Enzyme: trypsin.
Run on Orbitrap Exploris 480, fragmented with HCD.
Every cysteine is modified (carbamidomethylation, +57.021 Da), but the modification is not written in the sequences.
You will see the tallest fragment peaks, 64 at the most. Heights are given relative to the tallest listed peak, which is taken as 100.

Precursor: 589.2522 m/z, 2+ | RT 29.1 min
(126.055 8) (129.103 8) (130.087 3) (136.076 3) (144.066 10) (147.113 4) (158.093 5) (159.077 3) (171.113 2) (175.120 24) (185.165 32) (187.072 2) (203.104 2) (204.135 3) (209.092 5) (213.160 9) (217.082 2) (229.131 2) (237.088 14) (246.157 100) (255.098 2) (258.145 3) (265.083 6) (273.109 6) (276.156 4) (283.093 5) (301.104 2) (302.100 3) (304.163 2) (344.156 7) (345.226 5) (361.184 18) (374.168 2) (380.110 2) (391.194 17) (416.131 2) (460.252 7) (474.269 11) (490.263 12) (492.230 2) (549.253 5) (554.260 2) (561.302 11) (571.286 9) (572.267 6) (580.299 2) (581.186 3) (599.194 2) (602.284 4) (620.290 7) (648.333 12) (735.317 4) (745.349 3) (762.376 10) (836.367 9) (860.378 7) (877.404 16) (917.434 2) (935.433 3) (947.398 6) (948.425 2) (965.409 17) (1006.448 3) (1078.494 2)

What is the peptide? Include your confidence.
(+42.01)-EEDNSAVSER 0.90

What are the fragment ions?
144.066 -> a1; 158.093 -> y1-NH3; 175.120 -> y1; 258.145 -> internal SAV; 273.109 -> a2; 283.093 -> b2-H2O; 301.104 -> b2; 304.163 -> y2; 374.168 -> y3-NH3; 391.194 -> y3; 416.131 -> b3; 490.263 -> y4; 561.302 -> y5; 599.194 -> b5-H2O; 648.333 -> y6; 745.349 -> y7-NH3; 762.376 -> y7; 860.378 -> y8-NH3; 877.404 -> y8; 1006.448 -> y9

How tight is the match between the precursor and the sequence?
With a calculated m/z of 589.2520, the error comes to +0.3 ppm.

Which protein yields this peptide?
Uncharacterized protein (A0A8R1WG29), residues 130 to 139 (other genes whose proteins hold it: 1).